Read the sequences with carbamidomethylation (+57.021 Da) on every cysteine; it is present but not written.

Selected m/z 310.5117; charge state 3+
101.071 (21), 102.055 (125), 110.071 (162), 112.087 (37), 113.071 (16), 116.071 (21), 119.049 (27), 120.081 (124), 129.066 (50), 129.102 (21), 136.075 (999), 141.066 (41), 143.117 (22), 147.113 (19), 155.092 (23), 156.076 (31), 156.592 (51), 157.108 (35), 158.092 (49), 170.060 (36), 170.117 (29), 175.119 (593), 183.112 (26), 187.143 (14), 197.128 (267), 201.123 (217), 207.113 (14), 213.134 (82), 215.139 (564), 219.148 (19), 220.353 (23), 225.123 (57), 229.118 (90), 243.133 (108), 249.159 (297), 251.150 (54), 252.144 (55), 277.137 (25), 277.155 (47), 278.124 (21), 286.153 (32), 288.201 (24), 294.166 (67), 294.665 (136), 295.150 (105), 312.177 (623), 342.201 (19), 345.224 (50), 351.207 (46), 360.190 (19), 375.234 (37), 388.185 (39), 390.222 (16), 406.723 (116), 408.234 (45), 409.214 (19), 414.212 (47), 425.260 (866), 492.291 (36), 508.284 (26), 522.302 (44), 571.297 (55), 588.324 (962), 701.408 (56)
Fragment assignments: 136.075 Imm-Y, 588.324 y4, 425.260 y3, 312.177 y2, 175.119 y1, 215.139 int(EL-28), 249.159 int(LY-28), 201.123 a2, 110.071 Imm-H, 294.665 y4^2, 102.055 Imm-E, 406.723 y6-18^2, 243.133 int(EL), 295.150 y2-17, 229.118 b2, 213.134 y3^2, 294.166 y2-18, 225.123 int(EL-18), 701.408 y5, 571.297 y4-17, 251.150 int(LH), 156.592 y2^2, 158.092 y1-17, 414.212 int(YLH), 277.155 int(LY), 351.207 y5^2, 408.234 y3-17, 112.087 Imm-R-17, 157.108 y1-18, 286.153 y4-17^2, 342.201 b3
Interpretation: VELYLHR - 0.98
PTMs: none
Formula: C43H68N12O11
Calculated monoisotopic mass: 928.5131 Da
Precursor mass error: +0.2 ppm
Intensity explained: 84%
Backbone bonds with an ion: 5 of 6
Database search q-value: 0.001
Precursor neutral mass: 928.513 Da
Residues the ladder does not order: V1-E2

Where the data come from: Experimental condition: organism: Homo sapiens; material: ancient dental calculus; protein fraction: insoluble (GuHCl). The protein sample was treated with trypsin for digestion.